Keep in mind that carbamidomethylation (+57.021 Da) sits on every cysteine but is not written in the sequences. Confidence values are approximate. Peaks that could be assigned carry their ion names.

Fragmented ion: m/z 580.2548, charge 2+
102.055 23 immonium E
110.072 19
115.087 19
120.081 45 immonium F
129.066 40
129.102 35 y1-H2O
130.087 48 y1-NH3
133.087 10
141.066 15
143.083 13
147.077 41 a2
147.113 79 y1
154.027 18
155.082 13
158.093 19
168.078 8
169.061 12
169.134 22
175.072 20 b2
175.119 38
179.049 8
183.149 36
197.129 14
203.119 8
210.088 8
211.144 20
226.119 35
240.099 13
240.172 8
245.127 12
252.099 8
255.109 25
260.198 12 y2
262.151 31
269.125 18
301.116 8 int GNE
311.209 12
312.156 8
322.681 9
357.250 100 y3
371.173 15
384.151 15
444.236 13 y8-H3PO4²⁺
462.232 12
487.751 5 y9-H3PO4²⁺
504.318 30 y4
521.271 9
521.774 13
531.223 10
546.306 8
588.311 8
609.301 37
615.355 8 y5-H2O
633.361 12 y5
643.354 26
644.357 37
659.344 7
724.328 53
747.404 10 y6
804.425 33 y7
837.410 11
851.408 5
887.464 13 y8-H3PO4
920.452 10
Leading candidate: SST(+79.97)GNEFPIK
Posterior probability: 98%
Other contenders: none
Modifications: phosphorylation on T3; Matched intensity: 40%; Cleavages seen: 8 of 9; Order not shown by the fragments: none

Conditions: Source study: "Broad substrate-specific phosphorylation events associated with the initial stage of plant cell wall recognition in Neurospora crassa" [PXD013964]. Sample organism: Neurospora crassa. Experimental condition: strain: FGSC 2489; genotype: wild type; medium: Vogel's salts, pre-grown on 2% sucrose; treatment: no carbon; time: 1 hour; extract: IMAC phosphopeptide enrichment. Source instrument: Q Exactive.